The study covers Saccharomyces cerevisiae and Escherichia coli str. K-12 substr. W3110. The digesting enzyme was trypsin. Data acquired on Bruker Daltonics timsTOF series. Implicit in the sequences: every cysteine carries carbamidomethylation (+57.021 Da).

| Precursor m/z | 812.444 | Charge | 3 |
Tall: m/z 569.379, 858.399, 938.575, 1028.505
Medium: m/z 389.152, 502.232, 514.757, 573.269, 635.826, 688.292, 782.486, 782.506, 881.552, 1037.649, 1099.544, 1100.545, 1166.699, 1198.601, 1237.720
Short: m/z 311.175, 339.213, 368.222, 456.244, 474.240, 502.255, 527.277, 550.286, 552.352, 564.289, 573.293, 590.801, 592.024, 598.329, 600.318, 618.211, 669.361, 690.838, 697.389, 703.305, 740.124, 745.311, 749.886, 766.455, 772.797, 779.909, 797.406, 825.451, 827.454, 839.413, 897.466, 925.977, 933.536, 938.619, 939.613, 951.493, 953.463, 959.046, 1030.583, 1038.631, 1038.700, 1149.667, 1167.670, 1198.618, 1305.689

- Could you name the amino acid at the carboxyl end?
  The residue is arginine (R).

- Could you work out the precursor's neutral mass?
  Computed: 2434.310 Da. Method: (m/z − 1.00728) × 3.

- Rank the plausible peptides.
  CDLIADGIIGAVAEVGVNVPVVVR (0.99)

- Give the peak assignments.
  m/z 389.152: b(3)
m/z 474.240: a(4)
m/z 502.232: b(4)
m/z 552.352: y(5)-NH3
m/z 569.379: y(5)
m/z 573.269: b(5)
m/z 688.292: b(6)
m/z 745.311: b(7)
m/z 782.486: y(7)
m/z 858.399: b(8)
m/z 881.552: y(8)
m/z 938.575: y(9)
m/z 953.463: b(9)-H2O
m/z 959.046: y(20)-NH3^2
m/z 1028.505: b(10)
m/z 1037.649: y(10)
m/z 1099.544: b(11)
m/z 1100.545: b(11)+i
m/z 1149.667: y(11)-NH3
m/z 1166.699: y(11)
m/z 1198.618: b(12)
m/z 1237.720: y(12)

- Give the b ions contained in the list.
  b3, b4, b5, b6, b7, b8, b10, b11 and b12.